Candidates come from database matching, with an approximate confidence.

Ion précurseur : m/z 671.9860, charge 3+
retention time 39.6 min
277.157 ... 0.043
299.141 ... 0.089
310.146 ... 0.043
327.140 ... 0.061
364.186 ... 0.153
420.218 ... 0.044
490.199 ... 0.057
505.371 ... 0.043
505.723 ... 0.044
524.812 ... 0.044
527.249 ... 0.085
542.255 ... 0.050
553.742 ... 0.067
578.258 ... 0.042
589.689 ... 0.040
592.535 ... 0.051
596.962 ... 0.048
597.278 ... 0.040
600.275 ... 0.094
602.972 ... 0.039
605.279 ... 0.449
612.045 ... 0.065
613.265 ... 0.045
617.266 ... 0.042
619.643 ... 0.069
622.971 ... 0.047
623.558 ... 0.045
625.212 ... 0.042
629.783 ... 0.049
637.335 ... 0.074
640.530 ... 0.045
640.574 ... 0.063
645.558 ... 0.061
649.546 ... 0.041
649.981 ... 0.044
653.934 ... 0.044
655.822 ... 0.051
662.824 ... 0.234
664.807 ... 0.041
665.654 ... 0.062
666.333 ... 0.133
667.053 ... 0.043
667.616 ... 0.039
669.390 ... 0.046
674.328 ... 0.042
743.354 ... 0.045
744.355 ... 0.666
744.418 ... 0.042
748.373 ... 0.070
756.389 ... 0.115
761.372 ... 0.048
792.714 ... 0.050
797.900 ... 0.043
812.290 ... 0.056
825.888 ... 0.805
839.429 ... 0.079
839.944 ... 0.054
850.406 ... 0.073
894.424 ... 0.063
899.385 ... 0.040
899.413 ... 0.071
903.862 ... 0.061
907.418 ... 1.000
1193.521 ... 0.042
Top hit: SLYYYIQQ[Deamidated]DTKGDYQK (0.65); else SLYYYIQ[Deamidated]QDTKGDYQK (0.20)
The peaks do not settle the modification site.
Source protein: Annexin A2 (ANXA2, P04272)
Residues: 314-329
Organism: Bos taurus
Neutral mass: 2012.936 Da
Annotation (first sequence): 277.157 [int(LY)] | 364.186 [b3] | 420.218 [y7++] | 490.199 [int(YYY)] | 527.249 [b4] | 542.255 [y9++] | 597.278 [y10-H2O++] | 605.279 [y14+++] | 662.824 [y11++] | 744.355 [y12++] | 825.888 [y13++] | 839.429 [y7] | 907.418 [y14++]

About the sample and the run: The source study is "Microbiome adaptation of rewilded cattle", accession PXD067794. Sampled organism(s): Bos taurus. The study examines the gut microbiome of a herd of rewilded cattle foraging on forest plants, grasses and seaweeds, using metagenomics, metaproteomics and plant DNA sequencing. Faecal samples from one collection period were analysed by metaproteomics to see which forages are digested and how microbial functions look. Conditions of this sample: material: feces; setting: rewilded free-ranging herd, forest and coastal foraging; extract: microbial cell protein, in-gel tryptic digest. Proteolysis: trypsin. Instrument | timsTOF Pro.